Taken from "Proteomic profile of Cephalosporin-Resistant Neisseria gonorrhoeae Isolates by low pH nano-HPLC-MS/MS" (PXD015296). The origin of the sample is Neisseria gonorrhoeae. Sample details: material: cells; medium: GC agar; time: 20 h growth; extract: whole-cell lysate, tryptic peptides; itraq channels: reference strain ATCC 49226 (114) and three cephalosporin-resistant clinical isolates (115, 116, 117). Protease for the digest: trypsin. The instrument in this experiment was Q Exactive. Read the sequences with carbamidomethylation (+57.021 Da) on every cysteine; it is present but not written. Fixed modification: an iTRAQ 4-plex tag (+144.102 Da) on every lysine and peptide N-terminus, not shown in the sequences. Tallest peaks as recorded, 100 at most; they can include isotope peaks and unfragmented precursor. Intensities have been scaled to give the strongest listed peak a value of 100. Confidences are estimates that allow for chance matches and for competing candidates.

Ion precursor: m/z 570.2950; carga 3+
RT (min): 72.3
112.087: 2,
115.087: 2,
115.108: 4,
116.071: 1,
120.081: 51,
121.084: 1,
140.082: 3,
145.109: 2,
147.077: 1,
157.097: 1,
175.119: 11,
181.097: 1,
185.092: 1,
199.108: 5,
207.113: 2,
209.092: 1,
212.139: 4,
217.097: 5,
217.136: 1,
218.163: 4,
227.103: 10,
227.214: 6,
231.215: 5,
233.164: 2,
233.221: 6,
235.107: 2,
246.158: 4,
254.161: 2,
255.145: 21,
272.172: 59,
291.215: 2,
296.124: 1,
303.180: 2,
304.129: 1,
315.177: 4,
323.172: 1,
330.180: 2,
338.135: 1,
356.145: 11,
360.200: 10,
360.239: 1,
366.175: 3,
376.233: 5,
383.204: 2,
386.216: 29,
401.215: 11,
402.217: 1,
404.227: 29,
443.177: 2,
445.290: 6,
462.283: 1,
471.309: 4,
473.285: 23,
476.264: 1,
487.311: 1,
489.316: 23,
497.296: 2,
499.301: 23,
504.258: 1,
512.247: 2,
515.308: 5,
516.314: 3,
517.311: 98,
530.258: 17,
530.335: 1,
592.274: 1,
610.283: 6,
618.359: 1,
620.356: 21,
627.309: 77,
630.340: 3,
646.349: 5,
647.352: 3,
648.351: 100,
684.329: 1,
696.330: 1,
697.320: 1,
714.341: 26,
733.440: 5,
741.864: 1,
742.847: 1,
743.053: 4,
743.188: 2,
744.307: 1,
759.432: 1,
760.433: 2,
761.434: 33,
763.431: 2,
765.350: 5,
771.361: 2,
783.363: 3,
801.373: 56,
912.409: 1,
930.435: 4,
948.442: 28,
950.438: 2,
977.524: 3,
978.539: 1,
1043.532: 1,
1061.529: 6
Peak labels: 112.087 [imm R-NH3], 115.108 [reporter], 120.081 [imm F], 121.084 [imm F+i], 145.109 [tag ion], 157.097 [int(SP-CO)], 175.119 [y1], 185.092 [int(SP)], 199.108 [int(PE-CO)], 207.113 [int(FS-CO)], 209.092 [int(PE-H2O)], 217.097 [int(FS-H2O)], 218.163 [a1], 227.103 [int(PE)], 235.107 [int(FS)], 246.158 [b1], 254.161 [y2-H2O], 255.145 [y2-NH3], 272.172 [y2], 303.180 [b2], 338.135 [int(PEE-H2O)], 356.145 [int(PEE)], 376.233 [a3], 383.204 [y3-H2O], 386.216 [b3-H2O], 401.215 [y3], 402.217 [y3+i], 404.227 [b3], 443.177 [int(SPEE)], 489.316 [a4], 499.301 [b4-H2O], 512.247 [y4-H2O], 517.311 [b4], 530.258 [y4], 610.283 [y5-NH3], 620.356 [a5], 627.309 [y5], 630.340 [b5-H2O], 648.351 [b5], 696.330 [y6-H2O], 697.320 [y6-NH3], 714.341 [y6], 733.440 [a6], 761.434 [b6], 783.363 [y7-H2O], 801.373 [y7], 930.435 [y8-H2O], 948.442 [y8], 977.524 [b8-H2O], 1061.529 [y9]
Top hit: TGTLMLFSSPEEPR [99%]
Elemental formula: C72[13C]3H121N18[15N]O24S | Error: +0.5 ppm | Cleavages seen: 13 of 13 | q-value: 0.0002 | Neutral mass: 1707.863 Da | Stretches of unproven order: none